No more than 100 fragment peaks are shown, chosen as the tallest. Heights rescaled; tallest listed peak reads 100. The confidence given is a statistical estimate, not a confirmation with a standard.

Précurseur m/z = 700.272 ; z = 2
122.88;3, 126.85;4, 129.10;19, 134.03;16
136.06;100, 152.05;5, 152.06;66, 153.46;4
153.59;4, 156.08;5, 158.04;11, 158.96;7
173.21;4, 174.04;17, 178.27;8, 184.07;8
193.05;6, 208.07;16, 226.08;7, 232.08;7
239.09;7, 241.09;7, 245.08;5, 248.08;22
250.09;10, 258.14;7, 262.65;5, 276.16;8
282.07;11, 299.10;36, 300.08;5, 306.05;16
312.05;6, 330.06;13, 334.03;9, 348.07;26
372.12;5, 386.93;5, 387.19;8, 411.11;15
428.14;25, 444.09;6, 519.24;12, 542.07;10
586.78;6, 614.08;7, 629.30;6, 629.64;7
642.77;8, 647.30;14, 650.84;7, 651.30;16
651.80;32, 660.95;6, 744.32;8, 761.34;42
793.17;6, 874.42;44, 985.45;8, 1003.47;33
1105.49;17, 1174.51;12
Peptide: S(ph)NDEINQNEEK (confidence 99%)
Modified residues: phosphorylation on S1; Measured neutral mass: 1398.529 Da; Order not fixed by the main ion series: S1-D3, N8-E9, E10-K11
Marked peaks: 276.16 = y2, 519.24 = y4, 647.30 = y5, 761.34 = y6, 874.42 = y7, 1003.47 = y8, 129.10 = y1-H2O, 258.14 = y2-H2O, 387.19 = y3-H2O, 744.32 = y6-NH3, 985.45 = y8-H2O, 184.07 = b2-H3PO4, 299.10 = b3-H3PO4, 428.14 = b4-H3PO4

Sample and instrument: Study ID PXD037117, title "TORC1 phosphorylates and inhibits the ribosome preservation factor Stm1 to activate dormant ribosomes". The study covers Saccharomyces cerevisiae and Homo sapiens. The spectra were recorded on Orbitrap Fusion Lumos.